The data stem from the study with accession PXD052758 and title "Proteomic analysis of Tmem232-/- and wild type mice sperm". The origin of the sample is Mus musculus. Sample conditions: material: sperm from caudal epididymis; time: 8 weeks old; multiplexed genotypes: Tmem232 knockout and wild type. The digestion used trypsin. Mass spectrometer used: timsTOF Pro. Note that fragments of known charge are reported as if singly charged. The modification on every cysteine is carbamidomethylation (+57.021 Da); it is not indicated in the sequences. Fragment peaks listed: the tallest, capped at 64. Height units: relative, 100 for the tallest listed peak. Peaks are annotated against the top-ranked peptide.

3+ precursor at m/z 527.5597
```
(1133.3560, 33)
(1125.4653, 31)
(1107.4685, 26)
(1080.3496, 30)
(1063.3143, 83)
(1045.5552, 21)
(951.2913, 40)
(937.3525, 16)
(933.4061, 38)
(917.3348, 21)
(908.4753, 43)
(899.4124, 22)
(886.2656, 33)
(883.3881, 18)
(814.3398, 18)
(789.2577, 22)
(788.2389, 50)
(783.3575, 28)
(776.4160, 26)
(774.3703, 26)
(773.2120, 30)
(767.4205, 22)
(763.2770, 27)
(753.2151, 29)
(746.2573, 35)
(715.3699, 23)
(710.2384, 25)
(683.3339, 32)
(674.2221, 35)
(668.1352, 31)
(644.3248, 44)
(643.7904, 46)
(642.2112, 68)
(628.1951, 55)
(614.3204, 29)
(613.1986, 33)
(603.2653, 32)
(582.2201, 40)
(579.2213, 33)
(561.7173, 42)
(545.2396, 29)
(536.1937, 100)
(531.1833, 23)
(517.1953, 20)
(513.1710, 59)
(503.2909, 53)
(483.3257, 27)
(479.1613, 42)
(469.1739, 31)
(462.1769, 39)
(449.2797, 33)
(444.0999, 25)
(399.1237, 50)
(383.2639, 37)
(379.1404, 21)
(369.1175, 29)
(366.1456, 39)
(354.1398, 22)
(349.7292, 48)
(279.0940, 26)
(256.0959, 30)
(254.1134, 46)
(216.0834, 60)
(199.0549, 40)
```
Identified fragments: 483.3257 (y4-H2O); 776.4160 (y6-NH3); 788.2389 (b6); 908.4753 (y7); 951.2913 (b7); 1080.3496 (b8)
Potential peptides: {"CMEDHDYEQLLK": "90%"}
Mods: only the fixed ones; Calculated mass: 1579.6647 Da; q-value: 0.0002; Protein match: L-amino-acid oxidase (Il4i1, O09046); Protein positions: 35-46